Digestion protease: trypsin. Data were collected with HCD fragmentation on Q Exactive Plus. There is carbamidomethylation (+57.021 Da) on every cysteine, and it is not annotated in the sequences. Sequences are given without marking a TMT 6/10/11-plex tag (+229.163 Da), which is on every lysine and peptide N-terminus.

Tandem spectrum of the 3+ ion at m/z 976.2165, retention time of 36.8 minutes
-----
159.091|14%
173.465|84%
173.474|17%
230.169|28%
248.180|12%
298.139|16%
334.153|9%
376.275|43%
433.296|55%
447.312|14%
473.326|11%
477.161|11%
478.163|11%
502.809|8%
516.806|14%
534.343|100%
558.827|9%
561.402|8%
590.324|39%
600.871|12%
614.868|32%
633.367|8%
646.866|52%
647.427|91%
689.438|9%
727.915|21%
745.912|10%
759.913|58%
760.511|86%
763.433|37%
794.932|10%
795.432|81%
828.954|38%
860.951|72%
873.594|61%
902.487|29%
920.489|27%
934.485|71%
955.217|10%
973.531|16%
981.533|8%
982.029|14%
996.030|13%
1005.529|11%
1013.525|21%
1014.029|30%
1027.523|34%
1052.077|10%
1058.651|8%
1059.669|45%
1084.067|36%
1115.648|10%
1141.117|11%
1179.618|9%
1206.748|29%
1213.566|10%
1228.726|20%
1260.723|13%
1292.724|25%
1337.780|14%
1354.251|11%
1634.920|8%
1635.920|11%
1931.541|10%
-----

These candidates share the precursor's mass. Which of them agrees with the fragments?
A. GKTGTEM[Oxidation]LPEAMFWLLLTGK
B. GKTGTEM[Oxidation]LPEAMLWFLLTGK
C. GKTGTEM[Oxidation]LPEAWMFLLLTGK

Candidate A, GKTGTEM[Oxidation]LPEAMFWLLLTGK. The matched b and y ions number 20 for A, 16 for B and 16 for C.

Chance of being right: 99%
Labelled peaks: 159.091 [imm(W)], 230.169 [tag ion], 298.139 [internal PEA], 334.153 [internal FW], 376.275 [y1], 433.296 [y2], 516.806 [b6^2+], 534.343 [y3], 590.324 [b7^2+], 646.866 [b8^2+], 647.427 [y4], 759.913 [b10^2+], 760.511 [y5], 795.432 [b11^2+], 860.951 [b12^2+], 873.594 [y6], 934.485 [b13^2+], 1027.523 [b14^2+], 1059.669 [y7], 1084.067 [b15^2+], 1115.648 [b7-64], 1206.748 [y8], 1228.726 [b8-64], 1292.724 [b8], 1337.780 [y9], 1634.920 [y12], 1635.920 [y12 13C]